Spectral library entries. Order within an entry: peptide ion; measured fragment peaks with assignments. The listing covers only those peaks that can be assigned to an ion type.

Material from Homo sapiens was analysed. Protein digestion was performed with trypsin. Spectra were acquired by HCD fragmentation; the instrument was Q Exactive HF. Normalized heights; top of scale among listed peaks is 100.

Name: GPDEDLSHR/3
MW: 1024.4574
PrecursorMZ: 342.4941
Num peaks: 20
127.087 47 a(2)
155.082 18 b(2)
156.593 13 y(2)(2+)
175.120 67 y(1)
200.110 20 y(3)(2+)
201.125 9 internal LS
213.087 12 internal PD
217.083 48 internal DE-CO
245.077 35 internal DE
256.651 12 y(4)(2+)
312.179 40 y(2)
323.488 21 y(8)(3+)
360.105 19 internal DED
369.681 22 y(6)-H2O(2+)
381.201 9 y(3)-H2O
399.210 100 y(3)
436.201 18 y(7)(2+)
457.159 24 internal PDED
512.297 36 y(4)
627.321 50 y(5)
Reliability: 99%